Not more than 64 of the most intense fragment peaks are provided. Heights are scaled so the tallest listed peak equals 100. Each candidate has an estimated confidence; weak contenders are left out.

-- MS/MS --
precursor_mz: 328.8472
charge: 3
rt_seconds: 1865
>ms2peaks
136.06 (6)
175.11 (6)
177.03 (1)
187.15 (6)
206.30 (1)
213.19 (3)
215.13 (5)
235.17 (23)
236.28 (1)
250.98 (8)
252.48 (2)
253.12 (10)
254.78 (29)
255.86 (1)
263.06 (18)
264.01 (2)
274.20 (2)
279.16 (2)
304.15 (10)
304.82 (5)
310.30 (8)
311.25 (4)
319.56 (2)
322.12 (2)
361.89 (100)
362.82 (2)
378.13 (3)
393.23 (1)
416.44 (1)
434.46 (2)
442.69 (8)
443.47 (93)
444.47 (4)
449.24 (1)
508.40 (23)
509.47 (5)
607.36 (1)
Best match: VYDVPHVR
P(correct): 99%
Other contenders: nothing close
Modifications: none; Molecular formula: C45H69N13O12; Error: +0.9 ppm; Bonds covered: 5 of 7; Protein: McrD (methyl-coenzyme M reductase operon protein D) (mcrD, A0AAT8XUI9); Residues: 34-41; Precursor neutral mass: 983.520 Da; Stretches of unproven order: P5-V7
Annotated peaks: {"y(1)": 175.11, "y(4)": 508.40, "y(4)++": 254.78, "y(5)++": 304.15, "y(6)++": 361.89, "y(7)++": 443.47, "b(2)": 263.06, "b(3)": 378.13, "a(2)": 235.17, "imm Y": 136.06, "y(4) isotope": 509.47}

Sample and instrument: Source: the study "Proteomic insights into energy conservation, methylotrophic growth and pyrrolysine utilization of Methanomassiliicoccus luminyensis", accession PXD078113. The specimen is from Methanomassiliicoccus luminyensis B10. The study compares the proteome of the hydrogen-dependent methylotrophic methanogen Methanomassiliicoccus luminyensis grown on different methyl substrates (methanol, methanol plus acetate, methanol plus trimethylamine, trimethylamine alone) in triplicate cultures. It examines methyltransferases, energy conservation complexes and pyrrolysine utilization, including amber codon readthrough. Digestion enzyme: trypsin. Mass spectrometer LTQ Orbitrap, fragmentation CID. Expect fragment mass errors of up to 0.5 m/z.